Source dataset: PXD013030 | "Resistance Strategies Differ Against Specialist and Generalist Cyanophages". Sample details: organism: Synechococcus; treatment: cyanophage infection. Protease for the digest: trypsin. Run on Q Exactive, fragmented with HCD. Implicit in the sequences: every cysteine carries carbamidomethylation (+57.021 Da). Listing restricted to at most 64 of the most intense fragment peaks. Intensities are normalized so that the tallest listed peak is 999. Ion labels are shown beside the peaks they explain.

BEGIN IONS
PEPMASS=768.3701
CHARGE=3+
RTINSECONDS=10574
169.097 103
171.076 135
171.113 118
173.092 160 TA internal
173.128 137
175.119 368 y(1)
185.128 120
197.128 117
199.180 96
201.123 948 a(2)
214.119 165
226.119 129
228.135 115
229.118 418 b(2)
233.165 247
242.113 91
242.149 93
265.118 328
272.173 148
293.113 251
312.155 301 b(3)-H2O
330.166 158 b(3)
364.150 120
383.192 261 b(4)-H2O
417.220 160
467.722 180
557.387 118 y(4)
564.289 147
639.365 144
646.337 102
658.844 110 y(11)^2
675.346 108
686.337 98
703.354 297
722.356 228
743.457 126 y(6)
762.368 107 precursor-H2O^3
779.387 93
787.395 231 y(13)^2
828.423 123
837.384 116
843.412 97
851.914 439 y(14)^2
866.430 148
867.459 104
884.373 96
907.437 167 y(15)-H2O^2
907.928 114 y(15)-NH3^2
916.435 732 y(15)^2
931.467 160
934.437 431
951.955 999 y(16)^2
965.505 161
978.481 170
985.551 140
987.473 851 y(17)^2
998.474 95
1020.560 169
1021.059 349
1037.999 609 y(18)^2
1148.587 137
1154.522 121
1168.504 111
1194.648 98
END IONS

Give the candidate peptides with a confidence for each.
1. DLTAAEEQELDETDADLLRR - 99%

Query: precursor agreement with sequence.
The computed m/z is 768.3714; the error is therefore -1.7 ppm.

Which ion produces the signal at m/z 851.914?
What appears at m/z 851.914 is y(14)^2, namely the last 14 residues (EQELDETDADLLRR), charge 2+.

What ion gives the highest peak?
At m/z 951.955 the ion is y(16)^2, which denotes the last 16 residues (AEEQELDETDADLLRR), charge 2+.

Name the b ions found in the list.
b2 and b3.